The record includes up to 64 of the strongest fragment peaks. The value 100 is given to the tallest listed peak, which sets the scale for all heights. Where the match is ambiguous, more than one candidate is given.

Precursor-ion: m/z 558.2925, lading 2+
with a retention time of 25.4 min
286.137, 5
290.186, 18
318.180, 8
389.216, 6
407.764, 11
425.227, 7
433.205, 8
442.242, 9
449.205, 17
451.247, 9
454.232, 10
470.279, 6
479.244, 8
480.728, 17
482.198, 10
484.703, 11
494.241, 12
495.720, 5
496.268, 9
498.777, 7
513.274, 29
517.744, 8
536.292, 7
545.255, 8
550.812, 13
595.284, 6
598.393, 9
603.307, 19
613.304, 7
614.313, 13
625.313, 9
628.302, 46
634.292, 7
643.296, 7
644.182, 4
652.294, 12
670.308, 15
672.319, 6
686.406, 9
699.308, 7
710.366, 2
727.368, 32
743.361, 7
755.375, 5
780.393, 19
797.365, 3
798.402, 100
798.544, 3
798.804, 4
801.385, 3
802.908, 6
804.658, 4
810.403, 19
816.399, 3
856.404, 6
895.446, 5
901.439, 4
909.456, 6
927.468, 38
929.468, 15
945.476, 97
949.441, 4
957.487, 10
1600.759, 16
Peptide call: (cam)-IFAVDAHTGK 80% or another sequence or form 20%
Fragment annotation: int. AVD at 286.14 | a2 at 290.19 | b2 at 318.18 | b3 at 389.22 | int. FAVD at 433.21 | y4 at 442.24 | b4-H2O at 470.28 | y5 at 513.27 | b5 at 603.31 | y6 at 628.30 | y7 at 727.37 | y8-H2O at 780.39 | y8 at 798.40 | y9-H2O at 927.47 | y9 at 945.48

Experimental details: The proteins were cleaved with trypsin. Analysis was carried out on timsTOF Pro.